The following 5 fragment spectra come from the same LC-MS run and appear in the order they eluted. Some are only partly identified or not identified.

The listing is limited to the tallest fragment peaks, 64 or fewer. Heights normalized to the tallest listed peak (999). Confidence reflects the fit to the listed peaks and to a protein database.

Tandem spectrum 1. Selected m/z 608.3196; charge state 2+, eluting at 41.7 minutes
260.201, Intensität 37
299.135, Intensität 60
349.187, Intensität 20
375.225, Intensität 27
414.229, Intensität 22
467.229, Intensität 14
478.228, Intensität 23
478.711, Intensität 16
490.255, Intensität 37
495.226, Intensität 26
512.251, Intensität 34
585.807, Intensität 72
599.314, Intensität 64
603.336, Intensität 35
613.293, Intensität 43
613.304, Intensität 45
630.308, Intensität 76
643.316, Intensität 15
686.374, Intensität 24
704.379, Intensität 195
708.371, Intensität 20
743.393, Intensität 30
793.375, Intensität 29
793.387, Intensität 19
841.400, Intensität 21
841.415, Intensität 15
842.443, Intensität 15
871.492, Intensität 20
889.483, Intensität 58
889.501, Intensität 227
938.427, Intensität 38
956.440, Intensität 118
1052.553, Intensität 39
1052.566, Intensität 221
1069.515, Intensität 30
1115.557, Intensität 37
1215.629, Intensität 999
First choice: YYK[Carbamidomethyl]TIDDLK
Assignment confidence: 0.90
Other possibilities: none in contention
Fragment annotation:
260.201  y2
375.225  y3
490.255  y4
603.336  y5
704.379  y6
889.501  y7
1052.566  y8
512.251  b3
613.293  b4
841.415  b6
956.440  b7
1069.515  b8
686.374  y6-H2O
871.492  y7-H2O
495.226  b3-NH3
708.371  b5-H2O
938.427  b7-H2O
299.135  a2
599.314  parent-H2O^2+
1215.629  parent
349.187  int YK[Carbamidomethyl]

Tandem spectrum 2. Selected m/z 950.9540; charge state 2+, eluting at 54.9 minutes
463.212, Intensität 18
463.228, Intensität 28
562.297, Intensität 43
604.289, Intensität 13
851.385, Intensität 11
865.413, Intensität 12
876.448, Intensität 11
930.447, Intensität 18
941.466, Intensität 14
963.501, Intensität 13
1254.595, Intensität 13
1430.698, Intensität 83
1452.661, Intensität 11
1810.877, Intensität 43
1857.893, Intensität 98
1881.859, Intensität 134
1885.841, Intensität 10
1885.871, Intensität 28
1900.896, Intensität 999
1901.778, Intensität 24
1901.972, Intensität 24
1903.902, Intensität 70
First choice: GGGGGGFR[Deamidated]GFSSGSAVVSGGSR
Assignment confidence: 0.30
Other possibilities: none in contention
Fragment annotation:
463.228  y5
562.297  y6
876.448  y10
963.501  y11
1254.595  y14
865.413  y19^2+
851.385  b10
1900.896  parent

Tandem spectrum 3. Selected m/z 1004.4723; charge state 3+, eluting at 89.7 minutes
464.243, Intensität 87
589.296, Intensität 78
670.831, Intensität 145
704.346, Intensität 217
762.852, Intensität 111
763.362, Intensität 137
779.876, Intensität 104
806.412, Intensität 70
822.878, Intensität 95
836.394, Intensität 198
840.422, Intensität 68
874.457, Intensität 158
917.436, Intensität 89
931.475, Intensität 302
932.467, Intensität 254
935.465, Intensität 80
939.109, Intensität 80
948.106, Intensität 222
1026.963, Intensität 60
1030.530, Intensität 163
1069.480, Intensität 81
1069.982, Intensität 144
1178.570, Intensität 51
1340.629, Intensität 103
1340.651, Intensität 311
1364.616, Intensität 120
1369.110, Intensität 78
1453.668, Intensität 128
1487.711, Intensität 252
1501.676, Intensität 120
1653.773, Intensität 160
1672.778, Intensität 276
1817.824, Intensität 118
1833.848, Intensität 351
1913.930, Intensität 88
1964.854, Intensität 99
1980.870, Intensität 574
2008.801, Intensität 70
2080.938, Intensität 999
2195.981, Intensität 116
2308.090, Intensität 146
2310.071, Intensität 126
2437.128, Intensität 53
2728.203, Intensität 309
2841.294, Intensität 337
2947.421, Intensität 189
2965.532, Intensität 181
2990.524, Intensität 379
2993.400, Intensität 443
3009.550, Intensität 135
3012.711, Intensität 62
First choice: GILN[Deamidated]GDYDHLPEQAFYM[Oxidation]VGGIEEAVEK
Assignment confidence: 0.75
Other possibilities: none in contention
Fragment annotation:
704.346  y6
874.457  y8
931.475  y9
1030.530  y10
589.296  y11^2+
1340.651  y12
670.831  y12^2+
1487.711  y13
779.876  y14^2+
2728.203  y24
1364.616  y24^2+
2841.294  y25
1453.668  b13
762.852  b14^2+
836.394  b15^2+
2080.938  b18
1069.480  b19^2+
2308.090  b21
2437.128  b22
1178.570  b11-H2O
1653.773  b15-H2O
1817.824  b16-NH3
1964.854  b17-NH3
1069.982  b19^2+ 13C

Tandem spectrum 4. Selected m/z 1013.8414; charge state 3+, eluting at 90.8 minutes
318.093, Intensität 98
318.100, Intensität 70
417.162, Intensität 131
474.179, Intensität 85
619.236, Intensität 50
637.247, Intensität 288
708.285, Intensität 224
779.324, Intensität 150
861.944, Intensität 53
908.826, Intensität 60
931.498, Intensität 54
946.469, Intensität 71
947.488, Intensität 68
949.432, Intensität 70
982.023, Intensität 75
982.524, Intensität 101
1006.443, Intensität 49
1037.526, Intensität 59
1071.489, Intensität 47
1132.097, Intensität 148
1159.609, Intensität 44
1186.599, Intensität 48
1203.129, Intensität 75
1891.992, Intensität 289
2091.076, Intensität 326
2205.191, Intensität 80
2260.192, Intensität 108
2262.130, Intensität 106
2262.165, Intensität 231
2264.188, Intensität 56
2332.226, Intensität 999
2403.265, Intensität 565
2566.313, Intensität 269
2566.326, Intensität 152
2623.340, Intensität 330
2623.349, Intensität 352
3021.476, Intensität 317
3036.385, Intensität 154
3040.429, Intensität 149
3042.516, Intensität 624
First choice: DSDVGYAAGLQAGILQELSK[Carbamidomethyl]NASIEGGYR
Assignment confidence: 0.35
Other possibilities: none in contention
Fragment annotation:
1891.992  y17
982.023  y18^2+
2091.076  y19
2332.226  y22
2403.265  y23
2566.326  y24
2623.349  y25
318.093  b3
417.162  b4
474.179  b5
637.247  b6
708.285  b7
779.324  b8
949.432  b10
1037.526  b20^2+
619.236  b6-H2O
982.524  y18^2+ 13C

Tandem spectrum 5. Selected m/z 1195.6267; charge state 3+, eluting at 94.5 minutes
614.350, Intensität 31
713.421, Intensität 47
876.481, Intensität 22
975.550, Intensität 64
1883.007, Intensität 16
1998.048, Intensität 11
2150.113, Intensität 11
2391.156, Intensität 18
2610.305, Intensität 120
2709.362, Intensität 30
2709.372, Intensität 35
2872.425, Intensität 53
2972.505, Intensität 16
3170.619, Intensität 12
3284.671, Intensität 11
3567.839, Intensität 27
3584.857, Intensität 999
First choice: ITSIQAVYVPADDLTDPSPATTFAHLDATVVLSR
Assignment confidence: 0.60
Other possibilities: none in contention
Fragment annotation:
1883.007  y18
1998.048  y19
2610.305  y25
2709.372  y26
2872.425  y27
3170.619  y30
614.350  b6
713.421  b7
876.481  b8
975.550  b9
3584.857  parent

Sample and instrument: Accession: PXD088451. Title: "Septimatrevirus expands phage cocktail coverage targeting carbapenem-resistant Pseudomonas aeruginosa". Proteins extracted in SDT buffer at 95°C, FASP digestion with trypsin, peptides extracted with formic acid/acetonitrile into PEG-preloaded vials; nanoLC (RSLC, 2-column, 108 min) DDA on timsTOF HT. The sample was digested using trypsin. Note that the instrument was timsTOF HT.